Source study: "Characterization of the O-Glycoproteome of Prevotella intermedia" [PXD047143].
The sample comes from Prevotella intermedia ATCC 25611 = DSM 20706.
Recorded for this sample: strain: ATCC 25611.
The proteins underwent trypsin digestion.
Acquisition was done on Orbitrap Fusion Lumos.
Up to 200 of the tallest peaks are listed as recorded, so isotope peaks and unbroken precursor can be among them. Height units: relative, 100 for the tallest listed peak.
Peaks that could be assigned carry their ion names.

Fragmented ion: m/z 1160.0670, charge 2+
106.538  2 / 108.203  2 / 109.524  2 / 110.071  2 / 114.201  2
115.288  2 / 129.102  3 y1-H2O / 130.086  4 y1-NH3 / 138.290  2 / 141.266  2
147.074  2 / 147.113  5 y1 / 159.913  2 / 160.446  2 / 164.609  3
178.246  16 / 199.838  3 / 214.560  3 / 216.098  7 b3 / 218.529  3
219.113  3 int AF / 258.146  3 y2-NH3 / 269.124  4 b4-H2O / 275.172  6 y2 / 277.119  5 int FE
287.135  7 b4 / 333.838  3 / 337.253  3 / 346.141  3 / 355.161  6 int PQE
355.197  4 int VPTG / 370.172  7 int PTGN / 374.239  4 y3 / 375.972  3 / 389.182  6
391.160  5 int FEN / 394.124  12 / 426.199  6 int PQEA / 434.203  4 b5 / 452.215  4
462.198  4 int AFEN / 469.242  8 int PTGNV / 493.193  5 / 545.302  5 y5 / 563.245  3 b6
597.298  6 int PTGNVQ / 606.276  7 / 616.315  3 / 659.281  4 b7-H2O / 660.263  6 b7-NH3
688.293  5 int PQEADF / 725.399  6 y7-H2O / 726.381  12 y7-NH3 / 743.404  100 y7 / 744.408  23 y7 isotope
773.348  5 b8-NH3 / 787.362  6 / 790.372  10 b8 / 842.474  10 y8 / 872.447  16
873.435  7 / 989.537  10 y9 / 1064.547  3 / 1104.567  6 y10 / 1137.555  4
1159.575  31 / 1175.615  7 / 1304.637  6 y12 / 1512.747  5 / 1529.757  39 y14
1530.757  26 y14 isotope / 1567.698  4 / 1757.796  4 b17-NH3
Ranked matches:
* SGAAFENIPQEADFVPTGNVQK (99%)
Mods: none | Error: +0.7 ppm | Explained intensity: 68% | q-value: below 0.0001 | Source protein: Lipoprotein (PIOMA14_I_1458, A0A0S3UKQ3) | Position in protein: 54-75 | Organism: Prevotella intermedia | Measured neutral mass: 2318.119 Da